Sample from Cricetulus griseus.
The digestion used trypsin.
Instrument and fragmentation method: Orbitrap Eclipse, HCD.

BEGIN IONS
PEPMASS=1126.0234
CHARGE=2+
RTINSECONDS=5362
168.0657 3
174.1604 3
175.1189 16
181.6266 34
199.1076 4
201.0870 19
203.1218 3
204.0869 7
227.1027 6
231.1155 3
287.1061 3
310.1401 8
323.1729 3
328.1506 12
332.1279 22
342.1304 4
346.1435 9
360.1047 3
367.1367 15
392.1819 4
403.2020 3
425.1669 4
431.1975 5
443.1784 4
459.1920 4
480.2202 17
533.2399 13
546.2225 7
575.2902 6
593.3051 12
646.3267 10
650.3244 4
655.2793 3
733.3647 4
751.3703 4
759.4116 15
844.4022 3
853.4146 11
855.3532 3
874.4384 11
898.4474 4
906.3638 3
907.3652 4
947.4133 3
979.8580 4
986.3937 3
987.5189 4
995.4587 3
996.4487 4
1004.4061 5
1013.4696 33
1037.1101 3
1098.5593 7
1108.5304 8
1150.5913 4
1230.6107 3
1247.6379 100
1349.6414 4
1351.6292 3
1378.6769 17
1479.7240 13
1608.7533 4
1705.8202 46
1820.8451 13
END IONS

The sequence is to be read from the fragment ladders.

Since the precursor at m/z 1126.0234 has charge 2+, its neutral mass is 2250.032 Da.

Reading from the C-terminal end, the y series starts at water plus a proton (19.018):
y1 175.1189: +156.1011 = R
y(n) 575.2902: +400.1713 = residues left unassigned
y(n) 646.3267: +71.0365 = A
y(n) 759.4116: +113.0849 = L/I
y(n) 874.4384: +115.0268 = D
y(n) 987.5189: +113.0805 = L/I
y(n) 1150.5913: +163.0724 = Y
y(n) 1247.6379: +97.0466 = P
y(n) 1378.6769: +131.0390 = M
y(n) 1479.7240: +101.0471 = T
y(n) 1705.8202: +226.0962 = possibly E + P (order not shown)
y(n) 1820.8451: +115.0249 = D
Step from the last y ion to MH+: 430.19 = residues left unassigned

Reading the b ions from the N-terminus, with a proton (1.007) as the start:
b2 201.0870: +200.0797 = possibly A + E (order not shown)
b3 332.1279: +131.0409 = M
b4 431.1975: +99.0696 = V
b5 546.2225: +115.0250 = D
b(n) 1004.4061: +458.1836 = residues left unassigned

That gives <200.0797>MVD<226.0962>TMPYLDLA<400.1713>R; these steps do not settle the rest. Mass does not tell L from I, so L stands for either.

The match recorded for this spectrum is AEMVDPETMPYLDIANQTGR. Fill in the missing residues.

AE weighs 200.080, for the gap of 200.0797.
PE weighs 226.095, for the gap of 226.0962.
NQTG weighs 400.171, for the gap of 400.1713.
Its calculated mass is 2250.030 Da, and the precursor gives 2250.032.

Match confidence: very strong, 99%
Marked peaks: 175.1189 = y1+ | 199.1076 = int PE-CO | 201.0870 = b2+ | 203.1218 = int MV-CO | 227.1027 = int PE | 231.1155 = int MV | 310.1401 = int PET-H2O | 328.1506 = int PET | 332.1279 = b3+ | 342.1304 = int DPE | 346.1435 = int MVD | 392.1819 = int YLD | 403.2020 = a4+ | 431.1975 = b4+ | 443.1784 = int DPET | 459.1920 = int PETM | 546.2225 = b5+ | 575.2902 = y5+ | 646.3267 = y6+ | 759.4116 = y7+ | 844.4022 = y15-H2O++ | 853.4146 = y15++ | 855.3532 = b8-H2O+ | 874.4384 = y8+ | 986.3937 = b9-H2O+ | 987.5189 = y9+ | 1004.4061 = b9+ | 1150.5913 = y10+ | 1230.6107 = y11-NH3+ | 1247.6379 = y11+ | 1378.6769 = y12+ | 1479.7240 = y13+ | 1705.8202 = y15+ | 1820.8451 = y16+